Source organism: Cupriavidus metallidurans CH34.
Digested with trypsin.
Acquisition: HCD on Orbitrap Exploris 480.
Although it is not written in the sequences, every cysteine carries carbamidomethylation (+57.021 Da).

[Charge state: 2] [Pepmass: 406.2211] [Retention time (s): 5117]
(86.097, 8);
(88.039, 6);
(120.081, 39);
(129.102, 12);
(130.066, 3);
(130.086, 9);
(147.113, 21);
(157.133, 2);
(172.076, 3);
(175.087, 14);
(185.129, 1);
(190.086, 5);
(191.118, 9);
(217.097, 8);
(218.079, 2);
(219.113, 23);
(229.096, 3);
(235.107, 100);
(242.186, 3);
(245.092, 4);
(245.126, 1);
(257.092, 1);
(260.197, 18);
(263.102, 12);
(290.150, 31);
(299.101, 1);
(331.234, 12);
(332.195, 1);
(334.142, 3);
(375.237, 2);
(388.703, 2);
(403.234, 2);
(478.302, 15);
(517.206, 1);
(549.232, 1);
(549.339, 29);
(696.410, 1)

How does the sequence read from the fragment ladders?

A precursor at m/z 406.2211 with charge 2+ means a neutral mass of 810.428 Da.

y ladder from the C-terminus, baseline water + proton = 19.018:
y1 147.113: +128.095 = K
y2 260.197: +113.084 = L/I
y3 331.234: +71.037 = A
y4 478.302: +147.068 = F
y5 549.339: +71.037 = A
y6 696.410: +147.071 = F
Interval from the last y ion to the full peptide (MH+): 115.02 = D

The b-ion series, read from the N-terminus, with a start of 1.007 (one proton):
b2 263.102: +262.095 = a gap consistent with D + F, or M + M
b3 334.142: +71.040 = A

Answer: the peptide is DFAFALK, with calculated mass 810.428 Da. These steps cannot tell L from I.

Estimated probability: 99%
Fragment annotation: a2 235.107, imm F 120.081, AFA internal 290.150, y5 549.339, FA internal 219.113, y1 147.113, y2 260.197, y4 478.302, y3 331.234, y1-H2O 129.102, b2 263.102, FA-CO internal 191.118, y1-NH3 130.086, imm L/I 86.097, a1 88.039, b2-H2O 245.092, y2-H2O 242.186, b3 334.142, AL-CO internal 157.133, AFAL internal 403.234, AL internal 185.129, FAL internal 332.195, y6 696.410